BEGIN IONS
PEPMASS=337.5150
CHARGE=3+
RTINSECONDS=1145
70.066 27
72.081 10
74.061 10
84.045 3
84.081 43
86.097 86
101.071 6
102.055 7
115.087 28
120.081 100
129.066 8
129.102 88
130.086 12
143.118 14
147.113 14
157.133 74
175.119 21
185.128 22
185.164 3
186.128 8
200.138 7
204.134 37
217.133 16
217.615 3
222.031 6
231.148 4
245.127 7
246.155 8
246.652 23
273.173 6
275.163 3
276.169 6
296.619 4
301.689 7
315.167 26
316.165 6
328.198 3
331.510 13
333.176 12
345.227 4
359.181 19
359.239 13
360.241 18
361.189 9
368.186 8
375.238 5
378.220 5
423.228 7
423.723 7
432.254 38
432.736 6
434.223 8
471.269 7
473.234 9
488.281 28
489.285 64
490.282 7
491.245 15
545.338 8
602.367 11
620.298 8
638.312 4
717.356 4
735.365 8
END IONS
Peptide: FKPFGTEGK
Posterior probability: 99%
Other contenders: none close
Modified residues: none; Formula: C48H71N11O13; Calculated monoisotopic mass: 1009.5233 Da; Cleavages seen: 7 of 8; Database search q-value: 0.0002; Protein: Calreticulin (PSYICH_LOCUS3617, A0A9P0CJQ3); Organism: Psylliodes chrysocephalus; Measured neutral mass: 1009.523 Da; Stretches of unproven order: F1-K2
Peak assignments:
120.08	F immonium
129.10	y1-H2O
84.08	K-NH3 immonium
204.13	y2
70.07	P immonium
315.17	y3-H2O
359.18	y7-H2O^2
491.25	y5
147.11	y1
331.51	precursor-H2O^3
130.09	y1-NH3
333.18	y3
74.06	y1^2
473.23	y5-H2O
735.37	y7
368.19	y7^2
434.22	y4
620.30	y6-H2O
102.06	E immonium
423.72	y8-NH3^2
423.23	y8-H2O^2
276.17	b2
345.23	a3
638.31	y6
717.36	y7-H2O
84.05	E-H2O immonium
217.62	y4^2

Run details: The analysed material came from Psylliodes chrysocephalus. Recorded for this sample: material: whole body, adult females (pool of 4). Protease used: trypsin. Recorded with HCD fragmentation (instrument: Q Exactive).